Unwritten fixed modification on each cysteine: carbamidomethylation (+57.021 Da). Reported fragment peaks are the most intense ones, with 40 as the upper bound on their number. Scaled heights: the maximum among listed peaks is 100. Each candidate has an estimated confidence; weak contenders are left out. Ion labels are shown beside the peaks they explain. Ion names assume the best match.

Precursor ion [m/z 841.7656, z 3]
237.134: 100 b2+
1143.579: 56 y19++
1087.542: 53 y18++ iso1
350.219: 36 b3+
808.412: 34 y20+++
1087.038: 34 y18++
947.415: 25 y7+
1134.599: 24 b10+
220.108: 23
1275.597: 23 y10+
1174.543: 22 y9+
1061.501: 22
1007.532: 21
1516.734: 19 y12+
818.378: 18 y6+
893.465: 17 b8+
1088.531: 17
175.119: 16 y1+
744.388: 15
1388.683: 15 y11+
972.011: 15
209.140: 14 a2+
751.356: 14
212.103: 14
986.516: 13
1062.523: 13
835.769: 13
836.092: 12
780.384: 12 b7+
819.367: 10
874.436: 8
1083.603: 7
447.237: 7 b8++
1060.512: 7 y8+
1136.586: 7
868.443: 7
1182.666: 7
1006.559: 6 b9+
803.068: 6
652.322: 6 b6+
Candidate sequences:
- VHLCAAQLLQLTNLEHDVYER as its M+1 isotope - fairly confident
Calculated mass: 2521.2747 Da
Cleavages seen: 14 of 20
Taxon: Homo sapiens
Observed mass: 2522.275 Da (M+1 peak)
Stretches of unproven order: C4-A6, H16-E20

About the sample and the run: This sample is of Homo sapiens origin. Conditions of this sample: strain: U2OS; treatment: untreated; time: 0 h; extract: His10-SUMO-2 conjugate purification (denaturing). The digesting enzyme was trypsin. The fragmentation method was HCD.